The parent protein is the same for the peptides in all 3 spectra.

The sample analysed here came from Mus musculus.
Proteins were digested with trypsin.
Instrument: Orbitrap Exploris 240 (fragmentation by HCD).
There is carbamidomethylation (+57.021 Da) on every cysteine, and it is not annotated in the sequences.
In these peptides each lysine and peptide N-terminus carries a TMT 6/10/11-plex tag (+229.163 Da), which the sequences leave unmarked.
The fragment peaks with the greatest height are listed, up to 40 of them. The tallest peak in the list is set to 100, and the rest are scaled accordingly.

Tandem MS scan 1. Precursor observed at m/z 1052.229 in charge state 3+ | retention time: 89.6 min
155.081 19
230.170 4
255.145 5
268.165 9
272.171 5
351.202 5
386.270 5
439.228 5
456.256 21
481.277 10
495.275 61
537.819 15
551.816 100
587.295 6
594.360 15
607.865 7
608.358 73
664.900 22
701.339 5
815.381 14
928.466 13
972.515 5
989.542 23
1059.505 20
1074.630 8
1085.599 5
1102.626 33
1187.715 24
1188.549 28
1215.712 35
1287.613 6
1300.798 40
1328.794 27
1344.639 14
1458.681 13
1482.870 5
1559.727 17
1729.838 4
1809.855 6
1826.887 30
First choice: RVPFMELIIPGITNGVEMLNNMPSPR (very high, 99%)
Ion assignments: 272.171 y2 +PR | 456.256 y4 +PS | 587.295 y5 +M | 701.339 y6 +N | 815.381 y7 +N | 928.466 y8 +L | 1059.505 y9 +M | 1188.549 y10 +E | 1287.613 y11 +V | 1344.639 y12 +G | 1458.681 y13 +N | 1559.727 y14 +T | 1729.838 y16 +GI | 1826.887 y17 +P | 386.270 b1 +R | 989.542 b6 | 495.275 b6²⁺ | 1102.626 b7 +L | 551.816 b7²⁺ | 1215.712 b8 +I | 608.358 b8²⁺ | 1328.794 b9 +I | 664.900 b9²⁺ | 1482.870 b11 +PG | 255.145 y2-NH3 | 439.228 y4-NH3 | 1809.855 y17-NH3 | 972.515 b6-NH3 | 1085.599 b7-NH3 | 1074.630 a7 | 1187.715 a8 | 1300.798 a9 | 155.081 int PG | 268.165 int IPG | 230.170 tag ion

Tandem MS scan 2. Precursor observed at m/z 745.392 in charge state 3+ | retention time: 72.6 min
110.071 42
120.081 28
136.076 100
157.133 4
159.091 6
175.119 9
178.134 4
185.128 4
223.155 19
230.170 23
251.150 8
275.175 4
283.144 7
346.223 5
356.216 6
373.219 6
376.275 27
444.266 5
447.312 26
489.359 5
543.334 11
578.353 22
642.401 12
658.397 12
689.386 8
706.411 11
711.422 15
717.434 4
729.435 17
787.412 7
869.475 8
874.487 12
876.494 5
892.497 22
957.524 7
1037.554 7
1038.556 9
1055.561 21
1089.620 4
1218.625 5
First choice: DVVVSYYYFYQMAK (very high, 99%)
Ion assignments: 376.275 y1 +K | 447.312 y2 +A | 578.353 y3 +M | 706.411 y4 +Q | 869.475 y5 +Y | 444.266 b2 +DV | 543.334 b3 +V | 642.401 b4 +V | 729.435 b5 +S | 892.497 b6 +Y | 1055.561 b7 +Y | 1218.625 b8 +Y | 689.386 y4-NH3 | 711.422 b5-H2O | 874.487 b6-H2O | 1037.554 b7-H2O | 120.081 F immonium | 136.076 Y immonium | 230.170 tag ion | 1038.556 b7-H2O isotope

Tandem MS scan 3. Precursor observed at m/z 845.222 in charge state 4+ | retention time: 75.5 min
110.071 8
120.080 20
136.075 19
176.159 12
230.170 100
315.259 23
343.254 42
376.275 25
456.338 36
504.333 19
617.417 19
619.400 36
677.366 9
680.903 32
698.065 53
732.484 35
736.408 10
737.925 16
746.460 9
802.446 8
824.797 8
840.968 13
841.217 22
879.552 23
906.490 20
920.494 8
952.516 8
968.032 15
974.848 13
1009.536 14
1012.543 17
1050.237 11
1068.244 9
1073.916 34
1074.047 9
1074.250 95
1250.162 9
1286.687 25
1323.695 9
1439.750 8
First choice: ILYLFYEDMKENPKCEIQK (very high, 99%)
Ion assignments: 376.275 y1 +K | 504.333 y2 +Q | 617.417 y3 +I | 746.460 y4 +E | 906.490 y5 +C | 680.903 y7²⁺ +PK | 737.925 y8²⁺ +N | 802.446 y9²⁺ +E | 698.065 y11³⁺ +MK | 736.408 y12³⁺ +D | 1250.162 y14²⁺ +YE | 1323.695 y15²⁺ +F | 920.494 y16³⁺ +L | 974.848 y17³⁺ +Y | 1012.543 y18³⁺ +L | 343.254 b1 +I | 456.338 b2 +L | 619.400 b3 +Y | 732.484 b4 +L | 879.552 b5 +F | 1286.687 b8 +YED | 952.516 b11²⁺ +MKE | 1009.536 b12²⁺ +N | 824.797 b14³⁺ +PK | 315.259 a1 | 840.968 prec-NH3⁴⁺ | 120.080 F immonium | 136.075 Y immonium | 230.170 tag ion | 841.217 prec-NH3⁴⁺ isotope

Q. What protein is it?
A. Sulfotransferase 1 family member D1 (Sult1d1, Q3UZZ6).

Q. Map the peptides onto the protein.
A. RVPFMELIIPGITNGVEMLNNMPSPR (78-103), DVVVSYYYFYQMAK (134-147), ILYLFYEDMKENPKCEIQK (188-206).

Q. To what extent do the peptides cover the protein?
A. Out of 295 residues, 59; that is 20%.